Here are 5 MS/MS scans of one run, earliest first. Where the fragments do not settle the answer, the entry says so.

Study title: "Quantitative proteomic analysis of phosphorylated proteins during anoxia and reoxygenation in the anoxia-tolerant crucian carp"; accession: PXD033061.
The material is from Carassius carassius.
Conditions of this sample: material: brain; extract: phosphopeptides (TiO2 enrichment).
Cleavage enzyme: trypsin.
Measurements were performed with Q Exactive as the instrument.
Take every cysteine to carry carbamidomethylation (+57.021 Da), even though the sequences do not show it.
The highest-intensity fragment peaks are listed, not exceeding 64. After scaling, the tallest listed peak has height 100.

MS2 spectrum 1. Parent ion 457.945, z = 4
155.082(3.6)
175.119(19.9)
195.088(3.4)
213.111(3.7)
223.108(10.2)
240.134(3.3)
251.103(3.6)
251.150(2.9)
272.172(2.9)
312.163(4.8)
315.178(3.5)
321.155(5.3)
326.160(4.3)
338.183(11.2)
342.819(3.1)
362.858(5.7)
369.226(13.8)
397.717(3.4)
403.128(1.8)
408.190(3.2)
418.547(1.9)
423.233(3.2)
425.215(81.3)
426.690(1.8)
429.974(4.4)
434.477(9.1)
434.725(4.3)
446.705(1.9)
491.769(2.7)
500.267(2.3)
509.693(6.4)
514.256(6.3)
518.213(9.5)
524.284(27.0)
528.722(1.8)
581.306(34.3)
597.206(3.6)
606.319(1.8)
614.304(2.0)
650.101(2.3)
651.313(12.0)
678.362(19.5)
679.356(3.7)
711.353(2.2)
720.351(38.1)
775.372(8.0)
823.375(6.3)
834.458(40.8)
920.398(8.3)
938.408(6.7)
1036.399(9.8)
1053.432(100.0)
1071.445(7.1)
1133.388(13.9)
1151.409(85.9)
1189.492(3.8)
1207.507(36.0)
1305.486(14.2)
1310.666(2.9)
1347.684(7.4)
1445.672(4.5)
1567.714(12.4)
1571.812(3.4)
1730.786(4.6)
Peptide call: RYHGHS[Phospho]MSDPGVSYR (85%); else RYHGHSMS[Phospho]DPGVSYR (15%)
Molecular formula: C74H110N25O26PS
Share of listed intensity explained: 69%
Precursor neutral mass: 1827.751 Da
Order not fixed by the main ion series: R1-G4, S6-S8
Annotation, taking the likeliest candidate:
| m/z | ion |
|---|---|
| 175.119 | y1 |
| 338.183 | y2 |
| 425.215 | y3 |
| 213.111 | y3++ |
| 524.284 | y4 |
| 581.306 | y5 |
| 678.362 | y6 |
| 514.256 | b4 |
| 651.313 | b5 |
| 326.160 | b5++ |
| 1036.399 | b8 |
| 1151.409 | b9 |
| 1305.486 | b11 |
| 321.155 | y2-NH3 |
| 408.190 | y3-NH3 |
| 775.372 | y7-H2O |
| 938.408 | b8-H3PO4 |
| 509.693 | b8-H2O++ |
| 1053.432 | b9-H3PO4 |
| 1133.388 | b9-H2O |
| 1207.507 | b11-H3PO4 |
| 155.082 | int PG |
| 195.088 | int HG |
| 223.108 | int SY-CO |
| 251.103 | int SY |

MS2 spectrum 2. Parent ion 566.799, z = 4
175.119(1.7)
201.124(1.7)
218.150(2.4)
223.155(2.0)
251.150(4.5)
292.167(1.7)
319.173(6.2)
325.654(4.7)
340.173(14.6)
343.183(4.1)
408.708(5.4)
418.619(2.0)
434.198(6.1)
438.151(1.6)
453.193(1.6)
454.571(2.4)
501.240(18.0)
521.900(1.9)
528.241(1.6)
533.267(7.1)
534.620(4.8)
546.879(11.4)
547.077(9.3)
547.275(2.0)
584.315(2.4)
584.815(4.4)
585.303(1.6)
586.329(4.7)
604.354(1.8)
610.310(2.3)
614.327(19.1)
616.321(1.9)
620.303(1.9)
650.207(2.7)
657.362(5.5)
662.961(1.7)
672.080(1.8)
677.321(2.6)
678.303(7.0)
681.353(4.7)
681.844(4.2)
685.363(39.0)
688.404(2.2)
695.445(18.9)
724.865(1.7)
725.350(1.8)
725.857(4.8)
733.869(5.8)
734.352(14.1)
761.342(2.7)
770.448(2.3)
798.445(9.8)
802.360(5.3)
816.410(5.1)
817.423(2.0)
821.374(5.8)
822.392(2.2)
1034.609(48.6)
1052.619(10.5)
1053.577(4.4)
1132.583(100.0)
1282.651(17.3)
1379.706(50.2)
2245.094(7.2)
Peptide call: DRTQLAISPN[Deamidated]NHEVHIYKK (65%); else DRTQLAISPNN[Deamidated]HEVHIYKK (15%); else DRTQIAISPNN[Deamidated]HEVHIYKK (15%)
Precursor neutral mass: 2263.167 Da
Annotation, taking the likeliest candidate:
| m/z | ion |
|---|---|
| 688.404 | y5 |
| 1053.577 | y8 |
| 584.315 | y9++ |
| 1282.651 | y10 |
| 1379.706 | y11 |
| 733.869 | y12++ |
| 501.240 | b4 |
| 614.327 | b5 |
| 685.363 | b6 |
| 343.183 | b6++ |
| 798.445 | b7 |
| 770.448 | y6-NH3 |
| 681.353 | y11-H2O++ |
| 681.844 | y11-NH3++ |
| 724.865 | y12-H2O++ |
| 725.350 | y12-NH3++ |
| 817.423 | y14-NH3++ |
| 586.329 | a5 |
| 657.362 | a6 |
| 1132.583 | prec++ |

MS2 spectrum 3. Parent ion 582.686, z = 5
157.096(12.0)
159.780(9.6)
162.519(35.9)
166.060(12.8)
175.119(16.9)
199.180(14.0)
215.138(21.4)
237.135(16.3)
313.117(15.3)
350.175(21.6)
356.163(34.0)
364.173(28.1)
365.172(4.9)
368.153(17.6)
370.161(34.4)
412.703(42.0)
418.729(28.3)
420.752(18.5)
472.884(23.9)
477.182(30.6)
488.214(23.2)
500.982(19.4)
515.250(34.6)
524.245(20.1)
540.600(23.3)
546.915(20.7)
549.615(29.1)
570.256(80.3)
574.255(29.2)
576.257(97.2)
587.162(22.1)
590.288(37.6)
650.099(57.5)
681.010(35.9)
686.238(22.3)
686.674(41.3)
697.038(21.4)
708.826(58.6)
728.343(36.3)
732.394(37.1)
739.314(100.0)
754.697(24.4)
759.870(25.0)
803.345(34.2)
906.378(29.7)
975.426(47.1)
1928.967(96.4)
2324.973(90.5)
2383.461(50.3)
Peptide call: SDHHVYLEGTLLKPNMVTAGHSCSQK (90%)
Molecular formula: C124H197N37O40S2
Share of listed intensity explained: 40%
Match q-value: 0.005
Precursor neutral mass: 2908.394 Da
Order not fixed by the main ion series: S1-H4, G9-T10, L11-K13, P14-V17, T18-A19, G20-K26
Annotation:
| m/z | ion |
|---|---|
| 803.345 | y7 |
| 975.426 | y9 |
| 488.214 | y9++ |
| 708.826 | y13++ |
| 472.884 | y13+++ |
| 1928.967 | y18 |
| 686.674 | y19+++ |
| 477.182 | b4 |
| 576.257 | b5 |
| 739.314 | b6 |
| 370.161 | b6++ |
| 570.256 | b10++ |

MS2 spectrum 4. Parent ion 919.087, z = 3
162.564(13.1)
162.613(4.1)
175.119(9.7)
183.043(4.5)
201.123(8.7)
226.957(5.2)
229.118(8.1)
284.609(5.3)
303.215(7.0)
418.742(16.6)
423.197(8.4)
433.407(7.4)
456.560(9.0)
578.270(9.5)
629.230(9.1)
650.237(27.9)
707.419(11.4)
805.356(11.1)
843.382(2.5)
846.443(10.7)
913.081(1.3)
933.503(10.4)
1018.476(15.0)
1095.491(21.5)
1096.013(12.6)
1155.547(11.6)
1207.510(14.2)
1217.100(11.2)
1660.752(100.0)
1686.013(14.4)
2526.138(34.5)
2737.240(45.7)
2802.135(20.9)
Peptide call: EVISDEHGIDPTGSYHGDSDLQLDR (90%)
Molecular formula: C115H175N33O46
Share of listed intensity explained: 44%
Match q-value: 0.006
Precursor neutral mass: 2754.239 Da
Order not fixed by the main ion series: E1-V2, S4-D10, P11-Y15, G17-D24
Annotation:
| m/z | ion |
|---|---|
| 175.119 | y1 |
| 1018.476 | y9 |
| 1155.547 | y10 |
| 578.270 | y10++ |
| 1660.752 | y15 |
| 1207.510 | y22++ |
| 805.356 | y22+++ |
| 229.118 | b2 |
| 1095.491 | b10 |
| 201.123 | a2 |
| 913.081 | prec-H2O+++ |
| 423.197 | int HGID |

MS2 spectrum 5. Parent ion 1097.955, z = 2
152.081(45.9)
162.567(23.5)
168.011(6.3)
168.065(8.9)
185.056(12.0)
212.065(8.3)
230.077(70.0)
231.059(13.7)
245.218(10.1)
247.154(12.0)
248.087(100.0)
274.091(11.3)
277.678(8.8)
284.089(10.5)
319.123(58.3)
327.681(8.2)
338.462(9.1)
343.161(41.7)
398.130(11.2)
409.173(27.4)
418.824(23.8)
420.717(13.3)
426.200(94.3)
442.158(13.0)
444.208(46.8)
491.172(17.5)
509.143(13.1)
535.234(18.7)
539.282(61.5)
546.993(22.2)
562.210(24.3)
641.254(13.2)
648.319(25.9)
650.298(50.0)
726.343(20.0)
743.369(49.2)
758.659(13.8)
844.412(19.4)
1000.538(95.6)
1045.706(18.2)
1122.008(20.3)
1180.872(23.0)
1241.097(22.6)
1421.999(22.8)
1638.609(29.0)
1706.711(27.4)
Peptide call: DNLTLWTSDQQDSEAGDANN[Deamidated] (55%); else DNLTLWTSDQQDSEAGDAN[Deamidated]N (45%)
Precursor neutral mass: 2193.895 Da
Annotation, taking the likeliest candidate:
| m/z | ion |
|---|---|
| 248.087 | y2 |
| 319.123 | y3 |
| 491.172 | y5 |
| 562.210 | y6 |
| 1638.609 | y15 |
| 230.077 | b2 |
| 343.161 | b3 |
| 444.208 | b4 |
| 743.369 | b6 |
| 844.412 | b7 |
| 231.059 | y2-NH3 |
| 212.065 | b2-H2O |
| 426.200 | b4-H2O |
| 539.282 | b5-H2O |
| 726.343 | b6-NH3 |